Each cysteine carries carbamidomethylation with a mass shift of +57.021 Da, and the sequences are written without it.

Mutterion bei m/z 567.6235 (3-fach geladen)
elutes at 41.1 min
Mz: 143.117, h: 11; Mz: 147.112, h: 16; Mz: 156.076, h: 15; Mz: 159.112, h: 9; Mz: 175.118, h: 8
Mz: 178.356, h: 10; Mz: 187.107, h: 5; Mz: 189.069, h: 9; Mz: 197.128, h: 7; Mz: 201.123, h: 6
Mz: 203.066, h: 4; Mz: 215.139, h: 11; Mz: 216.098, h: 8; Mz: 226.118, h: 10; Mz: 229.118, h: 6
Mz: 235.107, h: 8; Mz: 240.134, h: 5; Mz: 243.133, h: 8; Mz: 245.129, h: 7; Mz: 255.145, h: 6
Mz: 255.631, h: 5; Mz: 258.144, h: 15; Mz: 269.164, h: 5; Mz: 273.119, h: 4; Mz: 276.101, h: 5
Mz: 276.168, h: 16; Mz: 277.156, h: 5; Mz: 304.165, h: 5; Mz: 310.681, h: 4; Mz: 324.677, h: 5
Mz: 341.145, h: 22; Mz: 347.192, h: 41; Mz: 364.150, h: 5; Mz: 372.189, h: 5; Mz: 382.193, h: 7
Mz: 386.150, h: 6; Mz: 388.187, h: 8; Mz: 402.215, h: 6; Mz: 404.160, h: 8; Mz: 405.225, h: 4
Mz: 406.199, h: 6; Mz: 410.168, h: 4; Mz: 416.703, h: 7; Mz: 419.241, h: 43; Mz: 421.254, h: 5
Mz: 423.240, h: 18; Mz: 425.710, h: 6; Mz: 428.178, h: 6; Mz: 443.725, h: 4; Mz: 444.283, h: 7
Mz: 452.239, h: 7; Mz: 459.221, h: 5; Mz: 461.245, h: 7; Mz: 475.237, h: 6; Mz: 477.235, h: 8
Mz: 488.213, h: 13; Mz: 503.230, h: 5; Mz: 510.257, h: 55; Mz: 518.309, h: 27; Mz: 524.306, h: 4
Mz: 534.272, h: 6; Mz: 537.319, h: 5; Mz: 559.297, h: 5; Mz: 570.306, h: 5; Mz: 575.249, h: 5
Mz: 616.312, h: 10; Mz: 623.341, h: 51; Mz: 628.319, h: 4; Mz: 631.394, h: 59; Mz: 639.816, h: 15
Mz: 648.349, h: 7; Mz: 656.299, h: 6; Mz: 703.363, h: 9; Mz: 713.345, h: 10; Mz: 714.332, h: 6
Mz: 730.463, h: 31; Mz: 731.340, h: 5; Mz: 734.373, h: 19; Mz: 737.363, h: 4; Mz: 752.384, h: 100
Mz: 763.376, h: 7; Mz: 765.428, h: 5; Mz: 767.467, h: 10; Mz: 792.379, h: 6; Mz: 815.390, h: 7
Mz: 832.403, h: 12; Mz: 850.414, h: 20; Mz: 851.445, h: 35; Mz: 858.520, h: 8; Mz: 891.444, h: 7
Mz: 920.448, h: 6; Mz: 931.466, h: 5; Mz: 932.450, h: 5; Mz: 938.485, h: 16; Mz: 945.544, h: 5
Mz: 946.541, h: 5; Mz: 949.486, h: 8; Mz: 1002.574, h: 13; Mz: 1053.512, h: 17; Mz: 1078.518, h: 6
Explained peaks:
* 147.112 = y1
* 347.192 = y3
* 510.257 = y4
* 255.631 = y4 2+
* 623.341 = y5
* 752.384 = y6
* 851.445 = y7
* 938.485 = y8
* 1053.512 = y9
* 639.816 = y11 2+
* 276.168 = b2
* 423.240 = b3
* 648.349 = b5
* 324.677 = b5 2+
* 763.376 = b6
* 382.193 = b6 2+
* 850.414 = b7
* 425.710 = b7 2+
* 949.486 = b8
* 475.237 = b8 2+
* 1078.518 = b9
* 713.345 = b12 2+
* 258.144 = y2-H2O
* 734.373 = y6-H2O
* 405.225 = b3-H2O
* 832.403 = b7-H2O
* 416.703 = b7-H2O 2+
* 931.466 = b8-H2O
* 932.450 = b8-NH3
* 159.112 = int SV-CO
* 187.107 = int SV
* 201.123 = int VE-CO
* 203.066 = int DS
* 215.139 = int EL-CO
* 226.118 = int PQ
* 229.118 = int VE
* 235.107 = int YA
* 243.133 = int EL
* 245.129 = int FP
* 277.156 = int LY
* 341.145 = int PQD
* 364.150 = int YAE
* 388.187 = int ELY-H2O
* 406.199 = int ELY
* 428.178 = int PQDS
* 477.235 = int ELYA
* 488.213 = int FPQD
Plausible peptides:
1. FKFPQDSVELYAEK - 99%
Chemical formula: C80H117N17O24 | Backbone bonds with an ion: 11 of 13 | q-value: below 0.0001 | Order not fixed by the main ion series: F1-K2, P4-Q5
Likely interfering peptide: MGSQVLVPFR [z=2] - y1 175.118, b2 189.069, b3 276.101, b4 404.160, y3 419.241, b5 503.230, y4 518.309, b6 616.312, y5 631.394, y6 730.463, y7 858.520, y9 1002.574

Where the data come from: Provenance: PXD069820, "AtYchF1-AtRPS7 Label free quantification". Organism of origin: Arabidopsis thaliana. Recorded for this sample: material: whole seedlings; time: 11 days old. Peptides were generated by digestion with trypsin. Acquisition: HCD on Orbitrap Fusion Lumos.